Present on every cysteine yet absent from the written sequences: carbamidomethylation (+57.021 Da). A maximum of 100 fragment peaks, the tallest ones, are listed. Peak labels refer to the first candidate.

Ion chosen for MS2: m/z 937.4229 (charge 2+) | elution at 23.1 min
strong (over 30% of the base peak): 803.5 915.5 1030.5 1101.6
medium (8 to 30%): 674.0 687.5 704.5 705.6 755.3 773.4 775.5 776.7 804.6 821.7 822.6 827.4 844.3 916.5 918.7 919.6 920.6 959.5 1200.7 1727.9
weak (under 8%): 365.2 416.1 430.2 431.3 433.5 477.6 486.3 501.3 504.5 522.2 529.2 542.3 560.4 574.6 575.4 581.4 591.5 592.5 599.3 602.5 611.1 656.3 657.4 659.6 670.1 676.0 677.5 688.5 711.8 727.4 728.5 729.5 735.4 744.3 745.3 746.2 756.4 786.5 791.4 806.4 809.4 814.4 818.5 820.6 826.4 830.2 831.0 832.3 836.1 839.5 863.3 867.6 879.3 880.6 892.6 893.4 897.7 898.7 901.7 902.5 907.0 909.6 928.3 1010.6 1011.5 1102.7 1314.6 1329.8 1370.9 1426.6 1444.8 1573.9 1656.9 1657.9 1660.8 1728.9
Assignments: 560.4 (y5+); 818.5 (y8+); 915.5 (y9+); 1030.5 (y10+); 1101.6 (y11+); 1329.8 (y13+); 1444.8 (y14+); 1660.8 (y16+); 430.2 (b4+); 773.4 (b7+); 844.3 (b8+); 959.5 (b9+); 1314.6 (b13+); 1656.9 (b16+); 1727.9 (b17+); 755.3 (b7-H2O+); 826.4 (b8-H2O+); 827.4 (b8-NH3+); 745.3 (a7+); 1200.7 (y12+ or b12+); 916.5 (y9+ isotope); 1102.7 (y11+ isotope); 1657.9 (b16+ isotope); 1728.9 (b17+ isotope)
Leading candidate: NVSEDEVADPSGNENVAK [secure, 99%]
Precursor mass error: -1.3 ppm
Bonds covered: 10 of 17
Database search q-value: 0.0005
From protein: Ribosome-binding ATPase YchF (ychF, P37518)
Position in protein: 207-224
Measured neutral mass: 1872.831 Da

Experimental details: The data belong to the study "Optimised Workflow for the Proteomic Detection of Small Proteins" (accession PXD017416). The sample was obtained from Bacillus subtilis subsp. subtilis str. 168. Digest: trypsin. Fragmentation: CID. Fragments were measured at unit resolution, so match them within 0.5 m/z.